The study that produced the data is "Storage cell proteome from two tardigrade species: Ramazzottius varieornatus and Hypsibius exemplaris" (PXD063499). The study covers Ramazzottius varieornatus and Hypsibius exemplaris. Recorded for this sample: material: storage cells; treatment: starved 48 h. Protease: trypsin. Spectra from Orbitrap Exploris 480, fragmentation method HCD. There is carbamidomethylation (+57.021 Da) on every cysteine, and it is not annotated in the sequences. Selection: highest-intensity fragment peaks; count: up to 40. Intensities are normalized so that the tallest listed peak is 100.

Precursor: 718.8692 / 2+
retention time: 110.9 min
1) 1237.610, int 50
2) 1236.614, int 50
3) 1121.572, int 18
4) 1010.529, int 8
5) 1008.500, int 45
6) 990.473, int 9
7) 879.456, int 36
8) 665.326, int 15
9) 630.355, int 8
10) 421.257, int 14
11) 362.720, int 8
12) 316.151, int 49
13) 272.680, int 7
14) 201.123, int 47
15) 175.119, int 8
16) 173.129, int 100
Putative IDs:
1) TVDIETIEDFVR 99%
Chemical formula: C63H101N15O23 | Calculated mass: 1435.7195 Da | Error: +3.0 ppm | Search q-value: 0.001 | Organism: Ramazzottius varieornatus | Order not fixed by the main ion series: T1-V2, T6-I7, E8-D9, F10-V11
Ions assigned:
ion	m/z
y1	175.12
y3	421.26
y5	665.33
y7	879.46
y8	1008.50
y10	1236.61
b2	201.12
b3	316.15
a2	173.13
y10 isotope	1237.61